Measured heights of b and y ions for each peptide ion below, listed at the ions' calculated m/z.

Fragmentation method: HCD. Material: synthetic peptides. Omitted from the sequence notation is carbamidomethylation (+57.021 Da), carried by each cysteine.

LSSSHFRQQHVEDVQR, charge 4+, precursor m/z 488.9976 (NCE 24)
175.119|0.6 "y1", 201.123|6.0 "b2", 303.178|0.2 "y2", 373.196|1.0 "y6++", 402.246|1.4 "y3",
403.535|0.7 "b10+++", 436.558|0.8 "b11+++", 441.725|0.4 "y7++", 479.573|0.9 "b12+++", 481.248|0.8 "y11+++",
517.273|2.2 "y4", 517.915|0.7 "b13+++", 526.934|2.4 "y12+++", 555.945|3.8 "y13+++", 584.956|55.0 "y14+++",
604.800|4.2 "b10++", 613.966|100.0 "y15+++", 646.315|5.0 "y5", 647.834|0.4 "y10++", 721.368|1.2 "y11++",
745.384|1.9 "y6", 789.898|0.4 "y12++", 833.414|0.3 "y13++"

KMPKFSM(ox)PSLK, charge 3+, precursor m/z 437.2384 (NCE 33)
147.113|96.2 "y1", 222.644|6.7 "y4++", 260.143|13.1 "b2", 260.197|28.0 "y2", 347.229|15.6 "y3",
357.195|8.9 "b3", 444.282|100.0 "y4", 477.260|29.1 "y8++", 485.290|10.0 "b4", 525.786|62.2 "y9++",
591.307|23.5 "y10++", 591.317|23.5 "y5", 678.349|34.1 "y6", 825.417|73.3 "y7", 953.512|23.0 "y8",
1050.565|8.6 "y9"

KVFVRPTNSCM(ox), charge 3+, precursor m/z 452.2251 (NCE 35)
166.053|100.0 "y1", 228.171|9.7 "b2", 315.708|3.6 "b5++", 326.084|8.8 "y2", 375.239|2.4 "b3",
413.116|1.1 "y3", 414.758|7.7 "b7++", 471.780|16.5 "b8++", 474.307|1.4 "b4", 515.296|23.2 "b9++",
595.311|4.9 "b10++", 630.409|2.1 "b5", 942.552|1.9 "b8", 1029.584|1.5 "b9"

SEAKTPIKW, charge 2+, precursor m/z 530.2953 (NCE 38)
205.097|53.7 "y1", 217.082|100.0 "b2", 288.119|18.9 "b3", 307.661|3.0 "b6++", 333.192|88.6 "y2",
416.214|29.5 "b4", 446.276|4.6 "y3", 517.262|76.2 "b5", 543.329|38.4 "y4", 614.314|20.1 "b6",
644.377|30.0 "y5", 727.398|26.5 "b7", 772.472|10.5 "y6", 843.509|32.2 "y7", 855.493|5.0 "b8"

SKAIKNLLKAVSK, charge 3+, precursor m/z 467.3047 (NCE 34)
147.113|23.6 "y1", 216.134|45.6 "b2", 234.145|36.5 "y2", 266.676|3.5 "y5++", 287.171|15.4 "b3",
321.700|2.8 "b6++", 323.218|3.9 "y6++", 333.213|12.3 "y3", 378.242|4.3 "b7++", 379.760|3.7 "y7++",
400.255|10.6 "b4", 404.250|30.1 "y4", 434.784|1.8 "b8++", 436.782|5.1 "y8++", 498.832|2.1 "b9++",
500.829|47.5 "y9++", 528.350|4.0 "b5", 532.345|38.4 "y5", 534.350|7.9 "b10++", 557.371|24.8 "y10++",
583.885|11.7 "b11++", 592.890|100.0 "y11++", 627.401|5.9 "b12++", 642.393|2.7 "b6", 645.429|23.0 "y6",
656.937|2.6 "y12++", 755.477|7.0 "b7", 758.513|10.7 "y7", 868.561|6.9 "b8", 872.556|25.0 "y8",
1000.651|9.9 "y9"

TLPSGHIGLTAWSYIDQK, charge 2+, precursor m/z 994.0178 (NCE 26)
215.139|2.0 "b2", 275.171|13.1 "y2", 390.198|10.9 "y3", 503.282|5.0 "y4", 593.304|5.2 "b6",
666.346|1.5 "y5", 706.388|12.8 "b7", 753.378|6.3 "y6", 766.399|4.5 "y13++", 794.910|2.1 "y14++",
876.494|2.2 "b9", 886.952|100.0 "y16++", 920.965|1.4 "b17++", 939.457|3.5 "y7", 977.541|1.7 "b10",
1010.494|2.1 "y8", 1048.579|1.6 "b11", 1111.542|6.3 "y9", 1234.658|1.9 "b12", 1281.647|17.1 "y11",
1394.731|5.4 "y12", 1712.864|4.9 "b16"

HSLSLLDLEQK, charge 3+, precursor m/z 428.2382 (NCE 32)
147.113|100.0 "y1", 225.098|40.8 "b2", 259.153|6.8 "y4++", 275.171|41.2 "y2", 338.182|18.5 "b3",
404.214|17.5 "y3", 425.214|49.3 "b4", 517.298|26.3 "y4", 538.298|40.0 "b5", 632.325|78.3 "y5",
745.409|19.4 "y6", 766.409|8.3 "b7"

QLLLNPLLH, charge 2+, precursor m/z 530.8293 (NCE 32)
156.077|93.8 "y1", 240.152|1.4 "y4++", 242.150|29.8 "b2", 269.161|46.9 "y2", 353.716|1.5 "y6++",
355.234|21.2 "b3", 382.245|5.7 "y3", 468.318|1.7 "b4", 479.298|100.0 "y4", 582.361|3.6 "b5",
593.341|56.6 "y5", 679.414|1.3 "b6", 706.425|40.6 "y6", 792.498|0.6 "b7", 819.509|46.9 "y7",
905.582|0.7 "b8", 932.593|5.9 "y8"

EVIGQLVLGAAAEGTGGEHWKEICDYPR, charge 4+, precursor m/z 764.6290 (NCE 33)
175.119|42.9 "y1", 229.118|67.5 "b2", 342.202|13.3 "b3", 435.235|60.4 "y3", 527.282|15.4 "b5",
550.262|12.9 "y4", 633.800|8.6 "y9++", 640.366|24.9 "b6", 692.646|8.3 "y18+++", 702.330|16.1 "y10++",
710.293|15.9 "y5", 716.325|11.7 "y19+++", 735.332|8.6 "y20+++", 795.362|10.2 "y12++", 823.377|15.5 "y6",
823.873|22.9 "y13++", 874.396|27.4 "y14++", 902.907|100.0 "y15++", 952.419|16.0 "y7", 967.429|55.2 "y16++",
1002.947|71.8 "y17++", 1038.466|34.4 "y18++", 1073.984|15.2 "y19++", 1080.514|19.1 "y8", 1102.495|78.9 "y20++",
1159.037|39.6 "y21++", 1208.571|11.5 "y22++", 1266.594|17.6 "y9"

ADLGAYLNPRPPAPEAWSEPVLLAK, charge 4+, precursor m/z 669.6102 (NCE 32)
147.113|24.9 "y1", 187.071|33.8 "b2", 218.150|17.5 "y2", 300.155|10.7 "b3", 320.723|11.5 "y6++",
331.234|15.4 "y3", 357.177|22.4 "b4", 428.214|13.9 "b5", 444.318|18.8 "y4", 543.386|4.7 "y5",
591.277|9.8 "b6", 633.336|15.2 "b12++", 640.439|43.4 "y6", 668.854|11.6 "b13++", 670.366|14.8 "y12++",
802.938|9.1 "y15++", 818.404|5.0 "b8", 856.514|34.4 "y8", 929.515|100.0 "y17++", 986.536|57.8 "y18++",
1042.593|21.4 "y9", 1043.078|22.5 "y19++", 1113.630|10.7 "y10", 1124.610|7.3 "y20++", 1339.726|5.2 "y12",
1604.868|5.5 "y15"

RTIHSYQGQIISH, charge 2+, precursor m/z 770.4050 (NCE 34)
156.077|100.0 "y1", 243.109|87.5 "y2", 258.156|2.0 "b2", 356.193|15.1 "y3", 371.240|4.8 "b3",
443.730|15.1 "b7++", 469.277|3.8 "y4", 472.241|19.2 "b8++", 508.299|12.8 "b4", 536.270|84.0 "b9++",
592.812|18.7 "b10++", 595.331|7.2 "b5", 649.354|2.8 "b11++", 654.357|3.1 "y6", 758.394|9.6 "b6",
886.453|7.5 "b7", 943.474|10.8 "b8", 1032.511|2.0 "y9", 1071.533|24.8 "b9", 1169.570|2.3 "y10",
1184.617|21.7 "b10", 1297.701|20.7 "b11", 1384.733|14.0 "b12"

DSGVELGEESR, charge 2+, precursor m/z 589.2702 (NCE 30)
175.119|10.1 "y1", 203.066|10.2 "b2", 260.088|30.7 "b3", 262.151|7.0 "y2", 359.156|18.0 "b4",
391.194|7.1 "y3", 488.199|14.3 "b5", 520.236|9.2 "y4", 577.258|92.6 "y5", 601.283|3.8 "b6",
690.342|57.6 "y6", 819.384|100.0 "y7", 975.474|13.9 "y9"

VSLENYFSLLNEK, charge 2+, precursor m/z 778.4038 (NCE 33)
147.113|10.6 "y1", 187.108|33.4 "b2", 276.155|13.3 "y2", 300.192|5.8 "b3", 390.198|57.4 "y3",
429.234|9.6 "b4", 503.282|46.5 "y4", 507.269|0.9 "y8++", 543.277|4.4 "b5", 616.366|25.2 "y5",
703.398|74.5 "y6", 706.341|6.1 "b6", 850.467|100.0 "y7", 1013.530|45.8 "y8", 1127.573|65.8 "y9",
1256.616|44.0 "y10", 1369.700|13.2 "y11", 1456.732|11.3 "y12"

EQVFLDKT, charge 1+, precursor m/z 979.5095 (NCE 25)
248.160|26.5 "y2", 258.108|43.0 "b2", 357.177|82.6 "b3", 363.187|35.9 "y3", 476.271|64.2 "y4",
504.245|81.3 "b4", 617.329|71.5 "b5", 623.340|100.0 "y5", 722.408|50.1 "y6", 732.356|77.0 "b6",
850.467|14.9 "y7", 860.451|52.3 "b7"